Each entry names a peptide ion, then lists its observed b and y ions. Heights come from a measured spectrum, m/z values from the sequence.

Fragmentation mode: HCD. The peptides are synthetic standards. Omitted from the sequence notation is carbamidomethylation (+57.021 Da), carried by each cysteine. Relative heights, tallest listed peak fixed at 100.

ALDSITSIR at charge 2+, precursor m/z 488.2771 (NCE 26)
[175.119, 3] <y1>
[185.128, 30] <b2>
[288.203, 3] <y2>
[295.187, 1] <y5(2+)>
[300.155, 11] <b3>
[375.235, 7] <y3>
[387.187, 6] <b4>
[452.759, 1] <y8(2+)>
[476.283, 42] <y4>
[500.271, 1] <b5>
[589.367, 14] <y5>
[601.319, 1] <b6>
[676.399, 29] <y6>
[791.426, 100] <y7>
[801.435, 1] <b8>
[904.510, 2] <y8>

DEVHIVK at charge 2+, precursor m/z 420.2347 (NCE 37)
[147.113, 100] <y1>
[245.077, 55] <b2>
[246.181, 31] <y2>
[248.666, 17] <y4(2+)>
[359.265, 36] <y3>
[481.204, 78] <b4>
[496.324, 33] <y4>
[594.288, 15] <b5>
[595.393, 11] <y5>

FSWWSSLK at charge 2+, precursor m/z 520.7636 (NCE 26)
[147.113, 5] <y1>
[235.108, 42] <b2>
[260.197, 2] <y2>
[347.229, 5] <y3>
[403.713, 33] <y6(2+)>
[421.187, 4] <b3>
[434.261, 22] <y4>
[447.229, 4] <y7(2+)>
[607.266, 2] <b4>
[620.340, 50] <y5>
[694.298, 1] <b5>
[806.420, 100] <y6>
[893.452, 59] <y7>

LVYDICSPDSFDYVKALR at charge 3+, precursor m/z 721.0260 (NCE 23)
[175.119, 5] <y1>
[213.160, 58] <b2>
[376.223, 6] <b3>
[487.335, 4] <y4>
[491.250, 26] <b4>
[549.801, 4] <y9(2+)>
[604.334, 14] <b5>
[655.841, 32] <y11(2+)>
[699.357, 52] <y12(2+)>
[764.365, 4] <b6>
[779.372, 93] <y13(2+)>
[835.914, 34] <y14(2+)>
[893.427, 44] <y15(2+)>
[974.959, 100] <y16(2+)>
[1024.493, 5] <y17(2+)>
[1310.674, 6] <y11>

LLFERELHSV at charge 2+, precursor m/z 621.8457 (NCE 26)
[118.086, 1] <y1>
[205.118, 18] <y2>
[227.175, 17] <b2>
[342.177, 21] <y3>
[374.244, 2] <b3>
[451.261, 1] <b7(2+)>
[455.261, 7] <y4>
[503.286, 2] <b4>
[508.762, 22] <y8(2+)>
[519.790, 100] <b8(2+)>
[563.306, 77] <b9(2+)>
[565.304, 17] <y9(2+)>
[584.304, 3] <y5>
[659.388, 4] <b5>
[740.405, 7] <y6>
[788.430, 17] <b6>
[869.448, 9] <y7>
[901.514, 63] <b7>
[1016.516, 45] <y8>
[1038.573, 20] <b8>
[1129.600, 5] <y9>